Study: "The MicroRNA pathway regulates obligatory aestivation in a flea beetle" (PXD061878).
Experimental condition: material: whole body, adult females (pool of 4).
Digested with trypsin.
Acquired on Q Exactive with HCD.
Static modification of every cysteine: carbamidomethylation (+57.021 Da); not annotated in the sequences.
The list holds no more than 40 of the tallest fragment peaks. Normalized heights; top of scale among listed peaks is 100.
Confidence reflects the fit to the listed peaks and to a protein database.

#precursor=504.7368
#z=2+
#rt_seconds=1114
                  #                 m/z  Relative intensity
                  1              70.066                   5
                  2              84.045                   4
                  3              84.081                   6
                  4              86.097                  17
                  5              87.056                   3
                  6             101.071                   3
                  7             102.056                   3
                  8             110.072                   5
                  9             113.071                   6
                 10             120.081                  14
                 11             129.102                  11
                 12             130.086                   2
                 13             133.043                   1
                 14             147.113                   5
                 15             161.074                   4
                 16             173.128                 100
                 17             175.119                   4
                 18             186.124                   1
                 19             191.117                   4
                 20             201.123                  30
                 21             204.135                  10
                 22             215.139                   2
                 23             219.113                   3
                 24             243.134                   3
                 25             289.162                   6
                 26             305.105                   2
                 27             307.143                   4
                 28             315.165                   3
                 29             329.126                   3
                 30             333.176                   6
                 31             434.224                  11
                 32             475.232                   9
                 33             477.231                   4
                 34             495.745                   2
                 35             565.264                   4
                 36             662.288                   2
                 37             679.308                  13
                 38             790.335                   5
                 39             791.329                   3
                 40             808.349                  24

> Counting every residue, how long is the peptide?
9 amino acid residues.

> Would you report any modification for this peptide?
None to report.

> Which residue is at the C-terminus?
Lysine, K.

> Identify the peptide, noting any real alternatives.
SLENMTEGK (firm)

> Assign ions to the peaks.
[(84.045, "Imm-E-H2O"), (84.081, "Imm-K-NH3"), (86.097, "Imm-L/I"), (87.056, "Imm-N"), (102.056, "Imm-E"), (129.102, "y(1)-H2O+"), (130.086, "y(1)-NH3+"), (147.113, "y(1)+"), (173.128, "a(2)+"), (186.124, "y(2)-H2O+"), (201.123, "b(2)+"), (204.135, "y(2)+"), (215.139, "int(LE-CO)"), (243.134, "int(LE)"), (315.165, "y(3)-H2O+"), (333.176, "y(3)+"), (434.224, "y(4)+"), (565.264, "y(5)+"), (662.288, "y(6)-NH3+"), (679.308, "y(6)+"), (790.335, "y(7)-H2O+"), (791.329, "y(7)-NH3+"), (808.349, "y(7)+")]

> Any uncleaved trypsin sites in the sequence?
Missed sites: 0.

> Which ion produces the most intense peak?
The peak at m/z 173.128 belongs to a(2)+, i.e. the first 2 residues (SL), charge 1+, minus CO.

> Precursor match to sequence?
Using the theoretical m/z of 504.7370, one obtains an error of -0.3 ppm.

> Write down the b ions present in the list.
b2.